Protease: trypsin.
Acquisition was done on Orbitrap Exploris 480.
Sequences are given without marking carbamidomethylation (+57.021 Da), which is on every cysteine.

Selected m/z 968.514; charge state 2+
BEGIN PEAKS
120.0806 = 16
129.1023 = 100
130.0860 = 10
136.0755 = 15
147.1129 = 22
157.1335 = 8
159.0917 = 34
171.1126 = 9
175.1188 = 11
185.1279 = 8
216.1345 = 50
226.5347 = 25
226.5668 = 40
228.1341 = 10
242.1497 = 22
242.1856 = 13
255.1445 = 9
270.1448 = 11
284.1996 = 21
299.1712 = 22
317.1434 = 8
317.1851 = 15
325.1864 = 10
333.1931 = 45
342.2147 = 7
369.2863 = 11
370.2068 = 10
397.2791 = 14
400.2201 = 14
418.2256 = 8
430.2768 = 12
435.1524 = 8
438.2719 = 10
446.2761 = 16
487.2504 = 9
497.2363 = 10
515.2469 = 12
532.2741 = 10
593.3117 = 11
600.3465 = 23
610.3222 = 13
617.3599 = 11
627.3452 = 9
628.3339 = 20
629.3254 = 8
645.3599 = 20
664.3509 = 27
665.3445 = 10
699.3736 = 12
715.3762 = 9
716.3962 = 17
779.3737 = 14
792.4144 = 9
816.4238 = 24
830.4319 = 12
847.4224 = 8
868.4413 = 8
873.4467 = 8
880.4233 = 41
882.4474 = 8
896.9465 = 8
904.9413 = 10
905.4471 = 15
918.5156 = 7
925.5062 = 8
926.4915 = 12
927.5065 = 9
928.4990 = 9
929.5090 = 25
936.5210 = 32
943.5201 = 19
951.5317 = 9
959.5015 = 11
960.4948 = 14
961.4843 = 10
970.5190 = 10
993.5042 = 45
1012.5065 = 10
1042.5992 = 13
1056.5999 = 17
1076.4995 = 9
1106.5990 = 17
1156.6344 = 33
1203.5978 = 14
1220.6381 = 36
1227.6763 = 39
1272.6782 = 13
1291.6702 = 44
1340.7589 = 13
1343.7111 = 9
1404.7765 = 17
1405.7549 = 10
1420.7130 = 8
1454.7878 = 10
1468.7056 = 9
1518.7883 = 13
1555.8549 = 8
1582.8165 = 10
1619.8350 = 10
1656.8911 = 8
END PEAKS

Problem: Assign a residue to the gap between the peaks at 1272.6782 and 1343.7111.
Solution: The match is alanine (A): gap 71.0329, residue mass 71.0371.

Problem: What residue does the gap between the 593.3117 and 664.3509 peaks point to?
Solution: Between the peaks lies a gap of 71.0392, matching alanine (A), for which the residue mass is 71.0371.

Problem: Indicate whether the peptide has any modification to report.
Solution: Yes, modified as follows: oxidation on M14.

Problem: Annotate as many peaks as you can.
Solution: 147.1129 = y1 +K; 333.1931 = y2 +W; 446.2761 = y3 +L; 593.3117 = y4 +M[Oxidation]; 664.3509 = y5 +A; 779.3737 = y6 +D; 880.4233 = y7 +T; 993.5042 = y8 +I; 1106.5990 = y9 +L; 1220.6381 = y10 +N; 1291.6702 = y11 +A; 1404.7765 = y12 +L; 1518.7883 = y13 +N; 1619.8350 = y14 +T; 216.1345 = b2 +SK; 317.1851 = b3 +T; 418.2256 = b4 +T; 532.2741 = b5 +N; 645.3599 = b6 +L; 716.3962 = b7 +A; 830.4319 = b8 +N; 943.5201 = b9 +L; 1056.5999 = b10 +I; 1272.6782 = b12 +TD; 1343.7111 = b13 +A; 129.1023 = y1-H2O; 130.0860 = y1-NH3; 600.3465 = y5-CH4SO; 715.3762 = y6-CH4SO; 816.4238 = y7-CH4SO; 929.5090 = y8-CH4SO; 1042.5992 = y9-CH4SO; 1156.6344 = y10-CH4SO; 1203.5978 = y10-NH3; 1227.6763 = y11-CH4SO; 1340.7589 = y12-CH4SO; 1555.8549 = y14-CH4SO; 1656.8911 = y15-CH4SO; 299.1712 = b3-H2O; 400.2201 = b4-H2O; 515.2469 = b5-NH3; 627.3452 = b6-H2O; 628.3339 = b6-NH3; 699.3736 = b7-NH3; 925.5062 = b9-H2O; 926.4915 = b9-NH3; 617.3599 = a6; 936.5210 = precursor-CH4SO^2+; 959.5015 = precursor-H2O^2+; 157.1335 = int LA-CO; 185.1279 = int LA; 228.1341 = int NL; 317.1434 = int TTN; 435.1524 = int TDAM[Oxidation]; 159.0917 = immonium W

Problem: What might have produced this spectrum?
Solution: SKTTNLANLITDAM[Oxidation]LWK [99%]

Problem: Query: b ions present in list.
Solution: b2, b3, b4, b5, b6, b7, b8, b9, b10, b12 and b13.

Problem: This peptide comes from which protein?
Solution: 5'-nucleotidase/2',3'-cyclic phosphodiesterase-like hydrolase (Ferpe_0915, H9UBY3), residues 339 to 355.